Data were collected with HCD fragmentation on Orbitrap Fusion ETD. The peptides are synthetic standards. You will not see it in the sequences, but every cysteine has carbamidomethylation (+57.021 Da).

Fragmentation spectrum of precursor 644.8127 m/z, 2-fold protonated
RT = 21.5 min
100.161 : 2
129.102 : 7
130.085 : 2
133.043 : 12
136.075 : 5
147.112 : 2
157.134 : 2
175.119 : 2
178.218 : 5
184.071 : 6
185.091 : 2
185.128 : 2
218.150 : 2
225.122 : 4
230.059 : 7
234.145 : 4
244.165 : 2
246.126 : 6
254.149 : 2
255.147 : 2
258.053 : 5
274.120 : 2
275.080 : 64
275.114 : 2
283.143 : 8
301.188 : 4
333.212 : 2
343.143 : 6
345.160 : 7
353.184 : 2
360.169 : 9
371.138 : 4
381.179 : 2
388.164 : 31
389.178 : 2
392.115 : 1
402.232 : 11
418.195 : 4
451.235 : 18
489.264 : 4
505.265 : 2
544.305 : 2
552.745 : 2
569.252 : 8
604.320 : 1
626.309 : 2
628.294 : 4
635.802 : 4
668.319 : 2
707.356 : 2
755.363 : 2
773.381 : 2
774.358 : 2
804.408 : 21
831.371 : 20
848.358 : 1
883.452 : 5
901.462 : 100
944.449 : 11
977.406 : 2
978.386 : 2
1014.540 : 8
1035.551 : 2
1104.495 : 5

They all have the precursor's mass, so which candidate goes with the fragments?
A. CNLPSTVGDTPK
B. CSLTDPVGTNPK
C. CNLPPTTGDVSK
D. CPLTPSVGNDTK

C.

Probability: 99%
Fragment annotation:
mz,ion
901.46,y9
275.08,b2
388.16,b3
804.41,y8
451.24,y9 2+
133.04,a1
360.17,a3
569.25,internal PPTTGD
1014.54,y10
129.10,y1-H2O
258.05,b2-NH3
883.45,y9-H2O
234.15,y2
635.80,parent-H2O 2+
371.14,b3-NH3
147.11,y1
707.36,y7
505.27,y5
130.09,y1-NH3
333.21,y3